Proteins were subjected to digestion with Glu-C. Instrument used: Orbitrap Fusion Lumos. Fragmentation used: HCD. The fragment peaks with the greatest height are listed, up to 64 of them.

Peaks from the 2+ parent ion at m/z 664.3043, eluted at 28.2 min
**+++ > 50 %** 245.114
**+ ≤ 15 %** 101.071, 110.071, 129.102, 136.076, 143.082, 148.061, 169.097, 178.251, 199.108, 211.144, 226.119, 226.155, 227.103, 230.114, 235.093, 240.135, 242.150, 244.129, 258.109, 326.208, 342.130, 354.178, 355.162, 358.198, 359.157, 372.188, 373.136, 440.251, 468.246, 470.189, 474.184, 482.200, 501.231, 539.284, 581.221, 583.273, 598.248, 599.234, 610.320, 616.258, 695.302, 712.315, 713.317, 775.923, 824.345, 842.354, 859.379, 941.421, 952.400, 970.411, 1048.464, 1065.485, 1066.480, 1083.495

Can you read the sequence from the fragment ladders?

Precursor at m/z 664.3043 and 2+, hence neutral mass 1326.594 Da.

y fragments, read from the C-terminus, starting with one water and one proton (19.018):
y1 148.061: +129.043 = E
y2 245.114: +97.053 = P
y3 358.198: +113.084 = L/I
Gap between the last y ion and the whole peptide (MH+): 969.40 = a gap of unknown composition

With a proton (1.007) as the starting point, the b ladder from the N-terminus reads:
b2 143.082: +142.075 = a gap consistent with A + A
b3 244.129: +101.047 = T
b4 372.188: +128.059 = Q
b5 501.231: +129.043 = E
b6 616.258: +115.027 = D
b7 713.317: +97.059 = P
b8 842.354: +129.037 = E
b9 970.411: +128.057 = Q
b10 1083.495: +113.084 = L/I
Interval from the last b ion to the full peptide (MH+ less H2O): 226.10 = a gap that could be E + P

Partial sequence: <gap 142.075>TQEDPEQLPE. Leu and Ile weigh the same, so both are written L.

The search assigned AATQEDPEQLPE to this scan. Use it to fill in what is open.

- AA: calculated 142.074, observed 142.075
The peptide's calculated mass is 1326.594 Da.

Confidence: 0.99
Peaks accounted for: 245.114 (y2); 355.162 (b4-NH3); 970.411 (b9); 616.258 (b6); 468.246 (y4-H2O); 1083.495 (b10); 358.198 (y3); 227.103 (y2-H2O); 474.184 (TQED internal); 470.189 (QEDP internal); 230.114 (TQ internal); 1066.480 (b10-H2O isotope); 842.354 (b8); 1065.485 (b10-H2O); 598.248 (b6-H2O); 148.061 (y1); 501.231 (b5); 101.071 (immonium Q); 354.178 (b4-H2O); 599.234 (b6-NH3); 373.136 (QED internal); 372.188 (b4); 952.400 (b9-H2O); 244.129 (b3); 258.109 (QE internal); 359.157 (TQE internal); 143.082 (b2); 211.144 (LP internal); 713.317 (b7); 695.302 (b7-H2O); 824.345 (b8-H2O); 342.130 (EDP internal); 226.119 (b3-H2O); 242.150 (QL internal)